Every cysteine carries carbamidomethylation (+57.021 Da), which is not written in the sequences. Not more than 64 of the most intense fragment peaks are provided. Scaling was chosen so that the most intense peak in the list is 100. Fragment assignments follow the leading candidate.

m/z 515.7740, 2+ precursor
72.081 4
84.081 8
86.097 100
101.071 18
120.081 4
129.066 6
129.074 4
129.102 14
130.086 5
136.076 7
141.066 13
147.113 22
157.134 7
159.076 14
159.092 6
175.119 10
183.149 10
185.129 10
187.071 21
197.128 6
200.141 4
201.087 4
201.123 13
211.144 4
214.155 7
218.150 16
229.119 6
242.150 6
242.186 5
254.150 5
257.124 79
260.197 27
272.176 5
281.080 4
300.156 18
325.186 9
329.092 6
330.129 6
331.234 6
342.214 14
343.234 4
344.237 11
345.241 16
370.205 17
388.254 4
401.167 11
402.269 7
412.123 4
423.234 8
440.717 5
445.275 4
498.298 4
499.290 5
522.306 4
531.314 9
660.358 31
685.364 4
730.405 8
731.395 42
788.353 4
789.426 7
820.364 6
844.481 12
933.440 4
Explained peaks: 147.113 (y1 +K) | 218.150 (y2 +A) | 331.234 (y3 +I) | 402.269 (y4 +A) | 531.314 (y5 +Q[Deamidated]) | 660.358 (y6 +E) | 731.395 (y7 +A) | 844.481 (y8 +L) | 187.071 (b2 +AD) | 300.156 (b3 +L) | 129.102 (y1-H2O) | 130.086 (y1-NH3) | 200.141 (y2-H2O) | 201.123 (y2-NH3) | 159.076 (a2) | 157.134 (int LA-CO) | 185.129 (int LA) | 201.087 (int AE) | 229.119 (int DL) | 330.129 (int AEQ[Deamidated]) | 401.167 (int AEQ[Deamidated]A) | 84.081 (imm K-NH3) | 86.097 (imm L/I)
Suggested sequence: ADLAEQ[Deamidated]AIAK (prob. 0.99)
Modifications: deamidation on Q6
Chemical formula: C44H75N11O17
Theoretical neutral mass: 1029.5342 Da
Precursor error: -0.8 ppm
Bonds covered: 8 of 9
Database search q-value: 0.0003
Protein match: Myosin heavy chain, muscle (PSYICH_LOCUS1747, A0A9P0CBR1)
Position in protein: 1907-1916
Taxon: Psylliodes chrysocephalus

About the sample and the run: Organism: Psylliodes chrysocephalus. Experimental condition: material: whole body, adult females (pool of 4). Protein cleavage by trypsin. These are HCD spectra acquired on Q Exactive.